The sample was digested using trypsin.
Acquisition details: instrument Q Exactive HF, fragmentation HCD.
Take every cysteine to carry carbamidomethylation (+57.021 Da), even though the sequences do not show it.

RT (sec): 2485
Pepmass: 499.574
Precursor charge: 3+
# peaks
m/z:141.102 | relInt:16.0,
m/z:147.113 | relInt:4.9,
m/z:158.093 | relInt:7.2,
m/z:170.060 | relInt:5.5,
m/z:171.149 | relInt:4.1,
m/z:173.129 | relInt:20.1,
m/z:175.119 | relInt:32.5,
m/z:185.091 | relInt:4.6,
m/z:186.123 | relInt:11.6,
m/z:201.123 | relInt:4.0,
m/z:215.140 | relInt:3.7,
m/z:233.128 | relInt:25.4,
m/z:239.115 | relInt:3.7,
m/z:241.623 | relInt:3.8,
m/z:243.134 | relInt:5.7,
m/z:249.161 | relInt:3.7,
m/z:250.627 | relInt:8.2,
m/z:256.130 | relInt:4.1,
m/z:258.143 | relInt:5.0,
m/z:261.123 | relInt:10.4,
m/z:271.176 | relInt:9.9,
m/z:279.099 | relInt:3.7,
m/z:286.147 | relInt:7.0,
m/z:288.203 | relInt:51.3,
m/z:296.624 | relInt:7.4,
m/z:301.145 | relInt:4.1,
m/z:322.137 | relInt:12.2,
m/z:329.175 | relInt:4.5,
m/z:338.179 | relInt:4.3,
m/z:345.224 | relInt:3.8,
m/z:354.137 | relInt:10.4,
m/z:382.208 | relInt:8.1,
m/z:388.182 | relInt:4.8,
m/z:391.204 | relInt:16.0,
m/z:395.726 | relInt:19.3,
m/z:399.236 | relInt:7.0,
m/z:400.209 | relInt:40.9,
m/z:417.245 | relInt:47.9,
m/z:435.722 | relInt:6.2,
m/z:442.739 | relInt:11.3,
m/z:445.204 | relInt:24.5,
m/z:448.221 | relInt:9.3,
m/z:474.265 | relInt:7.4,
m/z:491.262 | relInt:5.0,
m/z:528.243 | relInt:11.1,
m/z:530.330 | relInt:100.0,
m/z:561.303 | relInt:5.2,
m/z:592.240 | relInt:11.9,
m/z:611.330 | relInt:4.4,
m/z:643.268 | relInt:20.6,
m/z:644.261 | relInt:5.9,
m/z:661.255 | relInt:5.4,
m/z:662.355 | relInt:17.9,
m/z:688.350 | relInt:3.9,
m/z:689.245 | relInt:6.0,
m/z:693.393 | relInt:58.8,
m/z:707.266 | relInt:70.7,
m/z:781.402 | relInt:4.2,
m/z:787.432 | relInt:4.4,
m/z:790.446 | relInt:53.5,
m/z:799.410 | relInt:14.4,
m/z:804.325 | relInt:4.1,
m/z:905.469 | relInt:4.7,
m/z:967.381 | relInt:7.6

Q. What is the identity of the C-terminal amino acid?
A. Arginine (R).

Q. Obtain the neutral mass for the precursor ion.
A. 1495.700 Da = 3 × (m/z − 1.00728).

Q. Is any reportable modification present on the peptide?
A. Yes, the following: oxidation on M6.

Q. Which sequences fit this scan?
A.
1. GKSDGM(ox)DPYIELR (prob. 99%)

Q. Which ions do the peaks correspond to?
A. {"y1-NH3": 158.093, "y1": 175.119, "b2": 186.123, "internal-IE-CO": 215.140, "internal-PY-CO": 233.128, "internal-IE": 243.134, "b3-NH3": 256.130, "internal-PY": 261.123, "y2-NH3": 271.176, "y2": 288.203, "b6(2+)": 296.624, "b7(2+)": 354.137, "b4": 388.182, "y6(2+)": 395.726, "y3-H2O": 399.236, "y3": 417.245, "b5": 445.204, "b6-CH4SO": 528.243, "y4": 530.330, "b6": 592.240, "b7-CH4SO": 643.268, "y5": 693.393, "b7": 707.266, "y6": 790.446, "b8": 804.325, "y7": 905.469, "b9": 967.381}

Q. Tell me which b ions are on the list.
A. b2, b4, b5, b6, b7, b8 and b9.

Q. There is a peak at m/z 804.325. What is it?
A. m/z: 804.325 | Ion: b8 | Description: the first 8 residues (GKSDGMDP), charge 1+

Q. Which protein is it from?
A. Chemokine subfamily B Cys-X-Cys (Ppbp, Q9EQI5), residues 39 to 51.